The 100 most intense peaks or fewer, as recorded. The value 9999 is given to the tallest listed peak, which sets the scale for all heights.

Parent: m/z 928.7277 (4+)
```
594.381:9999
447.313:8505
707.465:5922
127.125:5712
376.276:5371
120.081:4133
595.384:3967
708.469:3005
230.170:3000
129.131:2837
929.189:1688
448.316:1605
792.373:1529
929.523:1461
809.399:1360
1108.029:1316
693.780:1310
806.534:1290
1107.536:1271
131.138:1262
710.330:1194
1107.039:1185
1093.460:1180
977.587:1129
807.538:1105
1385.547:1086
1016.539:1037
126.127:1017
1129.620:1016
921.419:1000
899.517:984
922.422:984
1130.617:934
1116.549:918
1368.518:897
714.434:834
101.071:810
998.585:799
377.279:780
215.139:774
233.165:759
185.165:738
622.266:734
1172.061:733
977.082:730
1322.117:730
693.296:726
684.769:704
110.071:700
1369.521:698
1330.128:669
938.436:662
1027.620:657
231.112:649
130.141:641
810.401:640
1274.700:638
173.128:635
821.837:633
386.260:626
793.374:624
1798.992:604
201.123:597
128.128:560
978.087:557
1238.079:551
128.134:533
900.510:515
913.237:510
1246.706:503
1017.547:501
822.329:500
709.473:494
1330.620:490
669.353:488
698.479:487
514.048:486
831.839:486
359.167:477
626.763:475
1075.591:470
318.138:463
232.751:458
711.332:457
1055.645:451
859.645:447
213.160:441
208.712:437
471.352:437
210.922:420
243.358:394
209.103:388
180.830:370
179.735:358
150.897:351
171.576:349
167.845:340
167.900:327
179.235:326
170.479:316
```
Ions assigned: 594.381: y3 | 447.313: y2 | 707.465: y4 | 127.125: reporter ion | 376.276: y1 | 120.081: imm(F) | 595.384: y3 isotope | 708.469: y4 isotope | 230.170: cleaved tag | 129.131: reporter ion | 448.316: y2 isotope | 792.373: b7-NH3 | 809.399: b7 | 1108.029: b17-NH3++ 2nd isotope | 806.534: y5 | 1107.536: b17-NH3++ isotope | 131.138: reporter ion | 710.330: b6 | 1107.039: b17-NH3++ | 1093.460: b10-NH3 | 977.587: y13++ isotope | 807.538: y5 isotope | 1385.547: b12 | 126.127: reporter ion | 921.419: b8-NH3 | 922.422: b8-NH3 isotope | 1368.518: b12-NH3 | 714.434: internal LK(tmt)QD | 101.071: a1 | 377.279: y1 isotope | 185.165: internal VL-CO | 622.266: b5-NH3 | 977.082: y13++ | 693.296: b6-NH3 | 684.769: b12-NH3++ | 110.071: imm(H) | 1369.521: b12-NH3 isotope | 938.436: b8 | 130.141: reporter ion | 810.401: b7 isotope | 173.128: internal TV-CO | 821.837: b14-H2O++ | 793.374: b7-NH3 isotope | 201.123: internal TV | 128.128: reporter ion | 978.087: y13++ 2nd isotope | 128.134: reporter ion | 709.473: y4 2nd isotope | 698.479: internal QVLK(tmt) | 626.763: b11-H2O++ | 711.332: b6 isotope | 213.160: internal VL | 471.352: internal LK(tmt) | 209.103: internal HA
Rank 1: QLMEHAVEGDC(cam)DFQVLK(tmt)QDGQFTVLFAK(tmt) (confidence 0.90)
Modified residues: carbamidomethylation on C11, a TMT 6/10/11-plex tag on K17 and a TMT 6/10/11-plex tag on K28
Chemical formula: C160[13C]8H261N39[15N]2O49S2
Monoisotopic mass: 3710.8842 Da
Mass error: -0.7 ppm
Explained intensity: 76%
Backbone bonds with an ion: 10 of 27
Species: Felis catus
Precursor neutral mass: 3710.882 Da

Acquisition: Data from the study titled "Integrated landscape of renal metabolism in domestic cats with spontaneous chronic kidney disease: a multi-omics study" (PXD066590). The biological source of the sample is Felis catus. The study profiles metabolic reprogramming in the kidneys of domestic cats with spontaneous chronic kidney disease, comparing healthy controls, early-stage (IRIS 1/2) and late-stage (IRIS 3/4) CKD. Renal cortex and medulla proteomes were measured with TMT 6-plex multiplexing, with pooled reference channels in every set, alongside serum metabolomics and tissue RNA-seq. The sample: material: kidney medulla. The peptides come from proteins digested with trypsin. The mass spectrometer used for acquisition was Orbitrap Fusion Lumos.